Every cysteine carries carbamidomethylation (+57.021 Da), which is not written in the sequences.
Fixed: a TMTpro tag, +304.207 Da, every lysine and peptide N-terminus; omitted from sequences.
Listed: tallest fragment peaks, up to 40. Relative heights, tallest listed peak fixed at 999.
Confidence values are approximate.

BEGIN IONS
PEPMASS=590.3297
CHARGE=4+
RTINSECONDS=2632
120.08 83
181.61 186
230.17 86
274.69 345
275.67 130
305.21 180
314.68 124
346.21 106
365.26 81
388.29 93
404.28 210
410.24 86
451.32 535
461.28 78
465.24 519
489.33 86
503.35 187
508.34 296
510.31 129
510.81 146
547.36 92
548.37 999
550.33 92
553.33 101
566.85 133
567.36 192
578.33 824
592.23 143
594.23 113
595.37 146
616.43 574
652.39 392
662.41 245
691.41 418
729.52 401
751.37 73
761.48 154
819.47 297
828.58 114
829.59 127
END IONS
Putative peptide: CIIQMSGSTTTIVNPK
Certainty: 99%
Alternative assignments: none
Modifications: only the fixed ones
Molecular formula: C89[13C]14H178N22[15N]4O31S2
Calculated monoisotopic mass: 2357.2944 Da
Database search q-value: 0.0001
Source protein: Kinesin-like protein KIF1A (KIF1A, Q12756)
Observed mass: 2357.290 Da
Assignments:
451.32,y1
548.37,y2
274.69,y2^2
662.41,y3
761.48,y4
465.24,b1
578.33,b2
691.41,b3
819.47,b4
550.33,a2
305.21,whole tag
Likely also present: VVLIVGETGSGK, 3+, precursor 589.70. Ions: b2 503.35, y2 508.34, y3 595.37, b3 616.43, y4 652.39, b4 729.52, b5 828.58

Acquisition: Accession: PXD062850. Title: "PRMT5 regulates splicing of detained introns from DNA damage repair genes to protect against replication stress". Sample: Homo sapiens. The protein sample was treated with trypsin for digestion. Instrument and fragmentation method: Orbitrap Eclipse, HCD.